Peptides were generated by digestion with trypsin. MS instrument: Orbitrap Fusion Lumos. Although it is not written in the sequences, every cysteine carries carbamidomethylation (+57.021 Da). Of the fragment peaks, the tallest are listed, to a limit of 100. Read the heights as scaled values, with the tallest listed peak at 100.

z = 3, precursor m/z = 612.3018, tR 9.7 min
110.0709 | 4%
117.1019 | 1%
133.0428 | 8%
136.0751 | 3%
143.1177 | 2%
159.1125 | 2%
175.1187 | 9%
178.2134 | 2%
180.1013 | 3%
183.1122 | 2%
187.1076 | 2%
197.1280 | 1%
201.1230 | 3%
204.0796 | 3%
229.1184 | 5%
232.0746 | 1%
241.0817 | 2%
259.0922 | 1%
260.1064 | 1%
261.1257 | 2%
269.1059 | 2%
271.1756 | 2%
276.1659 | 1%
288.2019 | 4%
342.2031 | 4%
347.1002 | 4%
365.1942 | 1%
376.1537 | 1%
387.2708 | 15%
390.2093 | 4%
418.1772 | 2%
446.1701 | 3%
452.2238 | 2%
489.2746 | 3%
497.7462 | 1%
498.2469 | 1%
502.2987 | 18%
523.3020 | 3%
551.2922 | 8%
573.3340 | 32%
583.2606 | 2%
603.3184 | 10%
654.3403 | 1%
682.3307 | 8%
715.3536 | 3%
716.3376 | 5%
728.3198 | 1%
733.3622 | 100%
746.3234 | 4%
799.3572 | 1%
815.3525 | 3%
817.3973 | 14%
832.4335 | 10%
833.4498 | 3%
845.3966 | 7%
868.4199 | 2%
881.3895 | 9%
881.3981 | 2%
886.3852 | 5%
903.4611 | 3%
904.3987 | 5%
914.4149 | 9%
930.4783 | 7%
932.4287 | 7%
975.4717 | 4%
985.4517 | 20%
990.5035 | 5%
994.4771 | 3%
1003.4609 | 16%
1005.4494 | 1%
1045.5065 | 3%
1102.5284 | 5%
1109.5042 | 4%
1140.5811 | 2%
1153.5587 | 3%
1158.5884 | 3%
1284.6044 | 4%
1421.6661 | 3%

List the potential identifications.
VSNLHMYSAVCADVIR [almost certain]

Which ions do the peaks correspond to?
733.3622 y6 | 573.3340 y5 | 985.4517 b9-H2O | 502.2987 y4 | 1003.4609 b9 | 387.2708 y3 | 817.3973 a7 | 832.4335 y7 | 914.4149 b8-H2O | 175.1187 y1 | 133.0428 imm C(cam) | 682.3307 b6 | 551.2922 b5 | 845.3966 b7 | 932.4287 b8 | 716.3376 y6-NH3 | 1102.5284 b10 | 990.5035 y9 | 347.1002 int(CAD) | 1284.6044 y11 | 288.2019 y2 | 975.4717 a9 | 110.0709 imm H | 136.0751 imm Y | 204.0796 int(CA-CO) | 1153.5587 y10 | 715.3536 y6-H2O | 446.1701 int(VCAD) | 903.4611 y8 | 1421.6661 y12 | 271.1756 y2-NH3 | 269.1059 int(HM) | 159.1125 a2 | 187.1076 b2 | 452.2238 int(SNLH) | 418.1772 int(SAVC) | 868.4199 y15++ | 365.1942 int(NLH) | 260.1064 int(VC) | 654.3403 a6 | 232.0746 int(CA)
Probably co-isolated: LDLM[Oxidation]MNVNTR [z=2] - 229.1184 b2 | 276.1659 y2 | 342.2031 b3 | 390.2093 y3 | 489.2746 y4 | 603.3184 y5 | 881.3981 y7 | 994.4771 y8 | 1109.5042 y9